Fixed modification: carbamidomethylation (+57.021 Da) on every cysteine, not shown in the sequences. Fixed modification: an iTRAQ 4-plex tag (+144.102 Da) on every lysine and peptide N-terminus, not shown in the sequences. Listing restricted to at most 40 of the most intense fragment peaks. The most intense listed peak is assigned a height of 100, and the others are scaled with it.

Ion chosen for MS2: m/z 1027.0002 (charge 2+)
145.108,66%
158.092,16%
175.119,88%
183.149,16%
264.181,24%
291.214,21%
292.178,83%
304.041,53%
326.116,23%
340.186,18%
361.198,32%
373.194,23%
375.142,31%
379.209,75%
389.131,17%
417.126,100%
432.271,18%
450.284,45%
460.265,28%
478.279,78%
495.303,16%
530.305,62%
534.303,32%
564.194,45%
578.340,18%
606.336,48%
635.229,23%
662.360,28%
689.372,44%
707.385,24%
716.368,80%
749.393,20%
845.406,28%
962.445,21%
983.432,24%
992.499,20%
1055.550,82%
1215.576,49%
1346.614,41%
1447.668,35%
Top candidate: FSVQTMCPIEGEGNIAR
Conf.: almost certain
PTMs: only the fixed ones | Formula: C84[13C]3H141N24[15N]O28S2 | Precursor mass error: -1.6 ppm | Matched intensity: 68% | Protein's organism: Mus musculus
Annotated peaks:
intact tag	145.11
y_1-NH3	158.09
y_1	175.12
a_1	264.18
b_1	292.18
internal PIE	340.19
b_2-H2O	361.20
b_2	379.21
internal MCP	389.13
a_3	450.28
b_3-H2O	460.27
b_3	478.28
y_5	530.31
a_4	578.34
b_4	606.34
b_5-H2O	689.37
b_5	707.39
y_7	716.37
y_8	845.41
y_10	1055.55
y_11	1215.58
y_12	1346.61
y_13	1447.67

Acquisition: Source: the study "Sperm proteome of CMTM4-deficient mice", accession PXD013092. The analysed material came from Mus musculus. The sample: material: sperm; itraq mix: Cmtm4 knockout and wild type. Proteolysis: trypsin. The data come from Q Exactive.